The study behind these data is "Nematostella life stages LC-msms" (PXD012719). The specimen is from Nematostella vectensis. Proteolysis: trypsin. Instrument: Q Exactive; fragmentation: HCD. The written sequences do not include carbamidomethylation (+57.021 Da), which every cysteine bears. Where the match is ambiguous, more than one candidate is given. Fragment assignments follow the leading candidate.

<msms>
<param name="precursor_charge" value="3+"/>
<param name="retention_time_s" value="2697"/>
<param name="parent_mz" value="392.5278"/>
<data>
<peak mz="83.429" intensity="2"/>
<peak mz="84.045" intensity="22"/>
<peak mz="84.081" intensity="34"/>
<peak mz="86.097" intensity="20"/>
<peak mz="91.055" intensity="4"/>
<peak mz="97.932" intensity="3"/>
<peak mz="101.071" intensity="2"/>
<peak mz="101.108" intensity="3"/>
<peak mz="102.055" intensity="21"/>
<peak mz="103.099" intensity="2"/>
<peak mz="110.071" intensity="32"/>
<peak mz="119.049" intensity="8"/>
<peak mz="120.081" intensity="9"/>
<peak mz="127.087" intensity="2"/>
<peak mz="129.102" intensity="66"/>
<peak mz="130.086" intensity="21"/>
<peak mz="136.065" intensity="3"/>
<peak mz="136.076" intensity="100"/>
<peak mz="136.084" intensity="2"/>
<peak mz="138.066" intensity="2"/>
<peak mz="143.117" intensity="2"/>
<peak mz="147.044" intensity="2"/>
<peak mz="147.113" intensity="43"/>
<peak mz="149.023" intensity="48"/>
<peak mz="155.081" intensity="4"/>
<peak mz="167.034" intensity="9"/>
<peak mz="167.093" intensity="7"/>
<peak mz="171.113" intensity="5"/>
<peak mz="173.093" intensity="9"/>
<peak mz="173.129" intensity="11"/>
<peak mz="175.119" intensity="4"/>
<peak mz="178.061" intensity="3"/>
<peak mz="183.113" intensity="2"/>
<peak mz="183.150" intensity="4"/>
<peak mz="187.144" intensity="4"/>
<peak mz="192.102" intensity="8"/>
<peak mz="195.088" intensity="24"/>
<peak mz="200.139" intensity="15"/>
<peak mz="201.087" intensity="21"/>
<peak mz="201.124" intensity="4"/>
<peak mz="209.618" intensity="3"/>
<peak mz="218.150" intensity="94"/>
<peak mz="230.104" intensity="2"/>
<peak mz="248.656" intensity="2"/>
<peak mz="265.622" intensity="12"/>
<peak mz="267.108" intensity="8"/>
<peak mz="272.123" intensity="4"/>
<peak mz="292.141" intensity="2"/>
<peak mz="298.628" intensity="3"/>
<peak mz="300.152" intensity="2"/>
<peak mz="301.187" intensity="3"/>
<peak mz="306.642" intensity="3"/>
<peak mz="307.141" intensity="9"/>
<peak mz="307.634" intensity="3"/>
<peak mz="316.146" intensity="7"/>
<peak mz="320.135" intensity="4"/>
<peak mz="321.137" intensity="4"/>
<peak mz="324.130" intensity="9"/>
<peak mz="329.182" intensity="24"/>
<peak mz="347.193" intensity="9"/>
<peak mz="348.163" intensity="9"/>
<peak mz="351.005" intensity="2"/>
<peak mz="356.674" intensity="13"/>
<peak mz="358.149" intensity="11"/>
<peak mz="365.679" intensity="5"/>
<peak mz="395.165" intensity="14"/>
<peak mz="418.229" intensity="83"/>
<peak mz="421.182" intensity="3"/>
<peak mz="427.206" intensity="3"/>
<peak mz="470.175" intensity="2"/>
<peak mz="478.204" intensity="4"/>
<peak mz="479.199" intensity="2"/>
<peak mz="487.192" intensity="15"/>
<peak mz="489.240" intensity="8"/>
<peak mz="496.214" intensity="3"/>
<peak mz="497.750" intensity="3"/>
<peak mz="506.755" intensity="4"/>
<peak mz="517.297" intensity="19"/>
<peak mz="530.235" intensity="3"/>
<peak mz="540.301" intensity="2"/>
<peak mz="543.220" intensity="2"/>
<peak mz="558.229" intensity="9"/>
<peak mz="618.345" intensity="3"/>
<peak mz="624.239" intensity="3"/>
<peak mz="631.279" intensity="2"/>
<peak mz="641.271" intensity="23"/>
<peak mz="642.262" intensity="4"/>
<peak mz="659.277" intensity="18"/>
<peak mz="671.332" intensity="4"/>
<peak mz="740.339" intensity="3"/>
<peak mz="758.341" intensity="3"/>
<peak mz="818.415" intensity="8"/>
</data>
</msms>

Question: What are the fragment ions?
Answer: E-H2O immonium = 84.045 | K-NH3 immonium = 84.081 | K immonium = 101.108 | E immonium = 102.055 | H immonium = 110.071 | y1-H2O = 129.102 | y1-NH3 = 130.086 | Y immonium = 136.076 | internal-VA-CO = 143.117 | y1 = 147.113 | internal-AT-H2O = 155.081 | internal-GH-CO = 167.093 | internal-VA = 171.113 | internal-AT = 173.093 | internal-GH = 195.088 | y2-H2O = 200.139 | internal-EA = 201.087 | y2-NH3 = 201.124 | y4++ = 209.618 | y2 = 218.150 | internal-HE = 267.108 | internal-AEA = 272.123 | internal-VAE = 300.152 | b6-H2O++ = 321.137 | internal-GHE = 324.130 | y3-H2O = 329.182 | y3 = 347.193 | b3 = 358.149 | internal-GHEA = 395.165 | y4 = 418.229 | b4 = 487.192 | y10-H2O++ = 497.750 | y10++ = 506.755 | y5 = 517.297 | a5 = 530.235 | b5 = 558.229 | y6 = 618.345 | a6 = 631.279 | b6-H2O = 641.271 | b6 = 659.277 | b7-H2O = 740.339 | b7 = 758.341 | y8 = 818.415

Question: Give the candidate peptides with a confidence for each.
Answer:
1. YGHEATVAEAK 0.99

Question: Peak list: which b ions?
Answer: b3, b4, b5, b6 and b7.

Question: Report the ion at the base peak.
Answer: m/z 136.076 is Y immonium: the immonium ion of tyrosine.

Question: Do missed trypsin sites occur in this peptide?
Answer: Zero missed sites.